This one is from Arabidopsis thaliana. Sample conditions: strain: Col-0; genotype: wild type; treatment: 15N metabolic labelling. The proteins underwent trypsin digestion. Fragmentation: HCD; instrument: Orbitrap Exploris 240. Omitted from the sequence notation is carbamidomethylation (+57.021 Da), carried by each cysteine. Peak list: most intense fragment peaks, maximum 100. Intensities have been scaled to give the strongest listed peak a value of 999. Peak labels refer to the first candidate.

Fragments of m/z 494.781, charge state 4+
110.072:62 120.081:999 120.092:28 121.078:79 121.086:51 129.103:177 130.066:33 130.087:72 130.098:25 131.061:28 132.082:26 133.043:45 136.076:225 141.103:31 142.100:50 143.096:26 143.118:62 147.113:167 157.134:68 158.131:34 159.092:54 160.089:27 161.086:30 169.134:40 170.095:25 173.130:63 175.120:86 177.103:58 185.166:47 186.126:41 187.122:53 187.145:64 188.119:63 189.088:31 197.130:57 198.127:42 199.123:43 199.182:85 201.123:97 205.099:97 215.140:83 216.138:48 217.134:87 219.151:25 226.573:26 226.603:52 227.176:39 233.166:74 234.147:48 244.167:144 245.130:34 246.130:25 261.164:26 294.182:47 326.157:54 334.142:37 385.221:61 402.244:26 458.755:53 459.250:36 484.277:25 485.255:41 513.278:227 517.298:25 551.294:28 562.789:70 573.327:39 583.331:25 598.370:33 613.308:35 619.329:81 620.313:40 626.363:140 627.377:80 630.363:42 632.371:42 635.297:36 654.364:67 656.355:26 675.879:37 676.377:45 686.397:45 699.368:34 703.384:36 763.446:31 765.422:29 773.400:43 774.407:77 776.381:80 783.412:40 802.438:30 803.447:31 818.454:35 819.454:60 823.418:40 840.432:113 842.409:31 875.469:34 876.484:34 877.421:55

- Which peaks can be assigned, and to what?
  {"H immonium": 110.072, "y1-H2O": 129.103, "y1-NH3": 130.087, "y1": 147.113, "y2-H2O": 216.138, "y2": 234.147, "b3": 385.221, "b4": 513.278, "y10 2+": 562.789, "a5": 598.370, "y11 2+": 619.329, "b5": 626.363, "y12 2+": 675.879, "y12 2+ iso1": 676.377, "y7": 823.418}

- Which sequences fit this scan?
  RIDQILLSLTHSDHLSK - firm, 99%

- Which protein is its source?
  Protein Ycf2 (ycf2-A, P56786), residues 1545 to 1561 (not unique: other genes encoding it, 1).

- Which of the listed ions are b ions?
  b3, b4 and b5.

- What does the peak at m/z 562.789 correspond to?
  m/z 562.789, ion y10 2+, the last 10 residues (SLTHSDHLSK), charge 2+.